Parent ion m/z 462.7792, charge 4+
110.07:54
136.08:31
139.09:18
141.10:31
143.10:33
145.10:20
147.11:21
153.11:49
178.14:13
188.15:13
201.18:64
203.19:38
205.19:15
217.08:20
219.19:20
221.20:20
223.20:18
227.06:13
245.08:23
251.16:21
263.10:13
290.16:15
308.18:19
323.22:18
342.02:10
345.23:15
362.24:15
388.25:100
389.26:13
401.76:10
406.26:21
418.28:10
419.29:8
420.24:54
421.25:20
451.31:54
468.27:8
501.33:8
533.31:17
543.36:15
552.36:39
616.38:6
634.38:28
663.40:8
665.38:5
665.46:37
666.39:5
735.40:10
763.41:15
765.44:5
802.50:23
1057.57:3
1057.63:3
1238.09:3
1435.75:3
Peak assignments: 451.31: y1 +K(itraq8), 552.36: y2 +T, 665.46: y3 +L, 802.50: y4 +H, 401.76: y4²⁺, 543.36: y7²⁺ +LGI, 665.38: y9²⁺ +DE, 406.26: b1 +(itraq8)-T, 634.38: b3 +LD, 763.41: b4 +E, 501.33: b2-H2O, 110.07: Imm-H
Matches:
1. (itraq8)-TLDELGIHLTK(itraq8)	99%
Modifications: an iTRAQ 8-plex tag on the N-terminus and an iTRAQ 8-plex tag on K11; Precursor error: -5.4 ppm; Share of listed intensity explained: 26%; Bond coverage: 8 of 10; Protein match: 116 kDa U5 small nuclear ribonucleoprotein component (EFTUD2, Q15029)

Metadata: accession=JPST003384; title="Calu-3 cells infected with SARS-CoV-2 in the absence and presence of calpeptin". The specimen is from Homo sapiens. Recorded for this sample: strain: Calu-3; material: cells. Cleaved with trypsin. MS instrument: TripleTOF 5600.